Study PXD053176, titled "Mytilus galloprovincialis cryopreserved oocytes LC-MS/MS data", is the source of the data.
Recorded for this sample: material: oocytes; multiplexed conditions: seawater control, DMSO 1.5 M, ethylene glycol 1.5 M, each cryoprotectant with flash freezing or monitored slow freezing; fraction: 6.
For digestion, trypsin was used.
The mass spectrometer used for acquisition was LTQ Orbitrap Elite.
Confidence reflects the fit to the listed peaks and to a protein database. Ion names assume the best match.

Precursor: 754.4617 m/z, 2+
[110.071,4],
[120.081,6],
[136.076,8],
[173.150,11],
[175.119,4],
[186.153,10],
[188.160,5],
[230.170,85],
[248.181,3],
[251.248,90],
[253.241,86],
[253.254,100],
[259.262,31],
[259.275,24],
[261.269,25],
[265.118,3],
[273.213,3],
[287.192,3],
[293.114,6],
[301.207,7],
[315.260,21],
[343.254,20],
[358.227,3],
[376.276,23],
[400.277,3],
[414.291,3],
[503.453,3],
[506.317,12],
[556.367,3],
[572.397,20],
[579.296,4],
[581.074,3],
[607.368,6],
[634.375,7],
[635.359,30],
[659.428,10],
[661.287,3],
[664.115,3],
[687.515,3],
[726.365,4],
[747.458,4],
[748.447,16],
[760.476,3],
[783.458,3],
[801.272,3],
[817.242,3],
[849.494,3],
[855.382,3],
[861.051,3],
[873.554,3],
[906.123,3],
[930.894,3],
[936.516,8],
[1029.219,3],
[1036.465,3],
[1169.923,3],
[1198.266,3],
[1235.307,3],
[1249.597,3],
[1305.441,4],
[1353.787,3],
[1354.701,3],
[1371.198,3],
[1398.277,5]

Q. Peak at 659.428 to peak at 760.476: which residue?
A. The match is threonine (T): gap 101.048, residue mass 101.048.

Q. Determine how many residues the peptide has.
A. 9 residues.

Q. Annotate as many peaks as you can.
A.
376.276: y1 +K[+229.1629]
572.397: y3 +PV
659.428: y4 +S
760.476: y5 +T
873.554: y6 +I
343.254: b1 +[+229.1629]-L
506.317: b2 +Y
635.359: b3 +E
748.447: b4 +I
849.494: b5 +T
936.516: b6 +S
315.260: a1
607.368: a3
136.076: imm. Y
230.170: whole tag

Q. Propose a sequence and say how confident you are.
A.
- [+229.1629]-LYEITSPVK[+229.1629], probability 99%

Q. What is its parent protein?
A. Uncharacterized protein (MGAL_10B021952, A0A8B6G8U4), residues 135 to 143.

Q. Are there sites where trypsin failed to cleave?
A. No missed sites.

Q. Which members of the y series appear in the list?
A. y1, y3, y4, y5 and y6.